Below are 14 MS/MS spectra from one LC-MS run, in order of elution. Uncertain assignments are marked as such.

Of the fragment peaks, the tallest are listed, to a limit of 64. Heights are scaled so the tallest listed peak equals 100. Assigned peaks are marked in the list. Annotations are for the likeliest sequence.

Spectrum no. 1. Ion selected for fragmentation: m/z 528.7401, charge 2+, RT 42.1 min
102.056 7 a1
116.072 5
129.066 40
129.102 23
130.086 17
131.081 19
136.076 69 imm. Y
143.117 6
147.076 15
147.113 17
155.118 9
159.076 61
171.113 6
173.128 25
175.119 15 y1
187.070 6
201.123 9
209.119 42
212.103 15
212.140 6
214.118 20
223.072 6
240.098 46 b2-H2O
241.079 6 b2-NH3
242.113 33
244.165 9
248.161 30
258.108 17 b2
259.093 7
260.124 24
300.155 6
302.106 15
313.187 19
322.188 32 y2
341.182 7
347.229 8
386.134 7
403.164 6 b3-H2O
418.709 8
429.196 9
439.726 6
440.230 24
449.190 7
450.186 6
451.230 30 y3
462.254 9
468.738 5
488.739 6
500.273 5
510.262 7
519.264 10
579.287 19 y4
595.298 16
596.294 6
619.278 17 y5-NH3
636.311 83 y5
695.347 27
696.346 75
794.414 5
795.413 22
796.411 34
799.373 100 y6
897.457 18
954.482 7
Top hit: EQYGQEFR (prob. 0.99)

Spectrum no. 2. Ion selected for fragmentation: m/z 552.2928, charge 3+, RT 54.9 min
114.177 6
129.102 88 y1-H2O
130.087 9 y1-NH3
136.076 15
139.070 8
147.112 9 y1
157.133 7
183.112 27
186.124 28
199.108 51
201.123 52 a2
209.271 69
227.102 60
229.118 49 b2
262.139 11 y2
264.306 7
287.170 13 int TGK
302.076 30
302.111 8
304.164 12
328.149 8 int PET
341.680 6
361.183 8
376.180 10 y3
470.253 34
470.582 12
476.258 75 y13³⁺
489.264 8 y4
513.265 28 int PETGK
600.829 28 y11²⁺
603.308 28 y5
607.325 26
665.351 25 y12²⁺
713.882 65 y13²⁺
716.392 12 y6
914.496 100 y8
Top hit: LDPETGKPTLNLNDK (prob. 0.99)

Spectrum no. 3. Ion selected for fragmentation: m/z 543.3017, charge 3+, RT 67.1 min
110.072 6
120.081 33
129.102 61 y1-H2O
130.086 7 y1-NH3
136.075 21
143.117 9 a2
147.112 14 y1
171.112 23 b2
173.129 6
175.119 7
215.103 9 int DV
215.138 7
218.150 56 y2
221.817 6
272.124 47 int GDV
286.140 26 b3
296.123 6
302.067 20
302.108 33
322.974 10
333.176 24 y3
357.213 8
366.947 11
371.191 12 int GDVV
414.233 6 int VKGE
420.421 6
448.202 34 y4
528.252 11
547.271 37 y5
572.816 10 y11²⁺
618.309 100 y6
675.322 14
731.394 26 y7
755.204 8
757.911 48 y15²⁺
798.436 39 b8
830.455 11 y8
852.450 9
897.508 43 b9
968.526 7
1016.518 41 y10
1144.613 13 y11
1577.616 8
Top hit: IGDVVKGEVLAVDDAK (prob. 0.99)

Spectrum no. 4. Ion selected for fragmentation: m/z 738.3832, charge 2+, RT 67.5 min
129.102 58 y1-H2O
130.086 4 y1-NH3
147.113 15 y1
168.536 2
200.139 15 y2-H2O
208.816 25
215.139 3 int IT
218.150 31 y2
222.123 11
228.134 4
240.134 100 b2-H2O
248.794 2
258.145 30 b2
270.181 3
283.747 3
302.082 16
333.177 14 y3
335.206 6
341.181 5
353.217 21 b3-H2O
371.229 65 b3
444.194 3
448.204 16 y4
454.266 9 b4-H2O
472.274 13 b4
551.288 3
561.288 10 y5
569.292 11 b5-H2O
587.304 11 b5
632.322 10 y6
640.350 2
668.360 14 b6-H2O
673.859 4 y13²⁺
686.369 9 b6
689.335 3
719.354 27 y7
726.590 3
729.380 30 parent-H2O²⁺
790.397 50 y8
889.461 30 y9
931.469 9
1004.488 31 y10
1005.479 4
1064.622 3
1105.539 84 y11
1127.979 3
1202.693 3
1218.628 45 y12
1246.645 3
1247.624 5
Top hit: EKITDVASAIDDAK (prob. 0.99)

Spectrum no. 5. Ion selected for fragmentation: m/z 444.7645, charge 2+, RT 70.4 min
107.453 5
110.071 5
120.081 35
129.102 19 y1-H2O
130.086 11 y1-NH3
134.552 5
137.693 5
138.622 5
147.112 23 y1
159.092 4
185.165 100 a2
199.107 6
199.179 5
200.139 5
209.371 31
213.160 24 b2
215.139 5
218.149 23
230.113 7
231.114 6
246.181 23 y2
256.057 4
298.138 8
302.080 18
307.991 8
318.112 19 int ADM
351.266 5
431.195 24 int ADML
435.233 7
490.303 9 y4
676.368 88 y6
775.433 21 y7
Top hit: LVADMLVK (prob. 0.65); LVADMIVK (prob. 0.35)
The sequence fits with Ile and with Leu.

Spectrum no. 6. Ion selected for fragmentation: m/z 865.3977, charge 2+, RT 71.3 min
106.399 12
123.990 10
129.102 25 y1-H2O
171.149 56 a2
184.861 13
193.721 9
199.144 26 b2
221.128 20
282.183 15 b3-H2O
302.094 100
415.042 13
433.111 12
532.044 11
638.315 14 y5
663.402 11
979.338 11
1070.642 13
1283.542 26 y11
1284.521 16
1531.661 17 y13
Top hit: VVTFDDSDNVYNDVK (prob. 0.60)

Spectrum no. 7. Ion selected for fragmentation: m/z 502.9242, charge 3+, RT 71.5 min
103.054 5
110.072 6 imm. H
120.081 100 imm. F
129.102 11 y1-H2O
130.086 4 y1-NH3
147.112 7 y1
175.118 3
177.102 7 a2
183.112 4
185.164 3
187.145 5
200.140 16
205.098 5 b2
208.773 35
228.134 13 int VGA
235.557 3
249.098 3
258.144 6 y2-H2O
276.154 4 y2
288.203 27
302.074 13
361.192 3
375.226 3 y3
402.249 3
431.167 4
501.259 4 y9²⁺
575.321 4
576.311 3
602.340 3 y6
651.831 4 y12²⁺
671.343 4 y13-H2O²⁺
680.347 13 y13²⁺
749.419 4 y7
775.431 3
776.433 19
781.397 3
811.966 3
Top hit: FGTLSHDFVGAVEK (prob. 0.99)

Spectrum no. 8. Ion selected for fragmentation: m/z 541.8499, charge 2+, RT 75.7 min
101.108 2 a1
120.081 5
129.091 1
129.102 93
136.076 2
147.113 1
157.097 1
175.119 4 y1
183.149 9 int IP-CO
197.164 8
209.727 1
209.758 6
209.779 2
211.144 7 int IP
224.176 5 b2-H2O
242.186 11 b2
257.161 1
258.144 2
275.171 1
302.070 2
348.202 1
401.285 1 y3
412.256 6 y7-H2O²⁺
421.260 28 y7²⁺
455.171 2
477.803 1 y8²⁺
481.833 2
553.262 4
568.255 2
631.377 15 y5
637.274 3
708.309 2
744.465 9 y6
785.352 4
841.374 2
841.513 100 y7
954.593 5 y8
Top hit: KIPLTELIR (prob. 0.99)

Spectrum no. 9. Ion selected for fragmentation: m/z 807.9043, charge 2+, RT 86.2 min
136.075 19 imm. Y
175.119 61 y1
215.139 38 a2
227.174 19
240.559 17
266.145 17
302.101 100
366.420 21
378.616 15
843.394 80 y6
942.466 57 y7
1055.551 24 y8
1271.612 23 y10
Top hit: ELTTDLVDQYYVR (prob. 0.90)

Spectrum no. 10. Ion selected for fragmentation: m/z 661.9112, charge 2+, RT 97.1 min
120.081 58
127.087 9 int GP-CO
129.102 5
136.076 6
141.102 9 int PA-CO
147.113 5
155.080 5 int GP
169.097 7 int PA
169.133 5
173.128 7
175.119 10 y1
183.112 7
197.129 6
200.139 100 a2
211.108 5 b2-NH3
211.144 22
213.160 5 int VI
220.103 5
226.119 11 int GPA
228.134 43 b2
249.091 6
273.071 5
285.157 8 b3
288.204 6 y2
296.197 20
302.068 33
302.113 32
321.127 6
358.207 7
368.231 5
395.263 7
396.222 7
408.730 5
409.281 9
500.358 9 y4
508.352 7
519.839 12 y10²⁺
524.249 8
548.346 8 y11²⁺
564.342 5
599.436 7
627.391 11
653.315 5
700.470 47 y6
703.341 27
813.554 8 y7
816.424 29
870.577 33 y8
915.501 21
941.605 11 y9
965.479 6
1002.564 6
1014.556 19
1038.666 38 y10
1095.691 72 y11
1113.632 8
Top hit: NIGPAGLTVVIIR (prob. 0.99)
Apparently also in the isolation window: LPVVVLGPDTWK/2 at m/z 662.39, with y1 147.113, b2 211.144, b4 409.281, b5 508.352, y6 703.341, y7 816.424, y9 1014.556, y10 1113.632

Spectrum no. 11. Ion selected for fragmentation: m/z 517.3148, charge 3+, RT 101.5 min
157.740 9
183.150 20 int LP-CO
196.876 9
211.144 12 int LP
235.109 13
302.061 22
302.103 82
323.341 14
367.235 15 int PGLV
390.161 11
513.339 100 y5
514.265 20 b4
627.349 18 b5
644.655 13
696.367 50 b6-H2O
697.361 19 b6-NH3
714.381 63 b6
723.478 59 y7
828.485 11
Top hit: RLDEISLPIPGLVK (prob. 0.90)

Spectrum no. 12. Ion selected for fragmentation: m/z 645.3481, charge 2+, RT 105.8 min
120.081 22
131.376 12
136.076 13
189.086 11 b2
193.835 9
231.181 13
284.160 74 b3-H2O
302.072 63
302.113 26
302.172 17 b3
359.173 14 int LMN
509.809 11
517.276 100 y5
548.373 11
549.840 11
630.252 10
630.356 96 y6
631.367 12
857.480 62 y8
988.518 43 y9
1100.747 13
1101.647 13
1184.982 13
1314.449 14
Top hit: STLMNIIGGLDR (prob. 0.90)

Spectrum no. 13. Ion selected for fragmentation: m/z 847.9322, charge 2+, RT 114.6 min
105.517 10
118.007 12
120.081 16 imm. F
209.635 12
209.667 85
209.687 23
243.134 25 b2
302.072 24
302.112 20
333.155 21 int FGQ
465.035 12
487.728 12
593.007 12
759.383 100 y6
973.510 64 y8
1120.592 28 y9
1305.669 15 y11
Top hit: IEFGQFTLPELMNR (prob. 0.90)

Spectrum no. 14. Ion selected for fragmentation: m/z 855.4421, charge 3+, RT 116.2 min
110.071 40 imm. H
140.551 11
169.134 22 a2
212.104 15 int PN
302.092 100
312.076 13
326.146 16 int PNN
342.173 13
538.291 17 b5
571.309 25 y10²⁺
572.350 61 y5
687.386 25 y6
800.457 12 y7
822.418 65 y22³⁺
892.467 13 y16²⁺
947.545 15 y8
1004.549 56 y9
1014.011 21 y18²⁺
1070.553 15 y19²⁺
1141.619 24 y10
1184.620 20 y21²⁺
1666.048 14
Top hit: VPNNLQDAETVLEHGFIDGIVQR (prob. 0.90)

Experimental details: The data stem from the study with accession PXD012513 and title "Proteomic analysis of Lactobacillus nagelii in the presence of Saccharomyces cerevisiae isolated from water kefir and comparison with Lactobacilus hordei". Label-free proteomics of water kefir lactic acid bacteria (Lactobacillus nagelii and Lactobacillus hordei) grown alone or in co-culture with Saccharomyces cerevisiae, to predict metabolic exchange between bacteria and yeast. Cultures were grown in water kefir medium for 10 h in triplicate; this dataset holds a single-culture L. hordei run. Cultures TCA-precipitated, acetone washed, urea lysis with glass-bead disruption, DTT reduction, chloroacetamide alkylation, trypsin digestion, C18 desalting; nanoLC C18 120 min gradient on Q Exactive HF, data-dependent HCD, label-free. The sample: organism: Liquorilactobacillus hordei; strain: TMW 1.1822; material: whole culture cells; treatment: none (single culture); time: 10 hour; medium: water kefir medium. Proteolytic enzyme: trypsin. Run on Q Exactive HF, fragmented with HCD.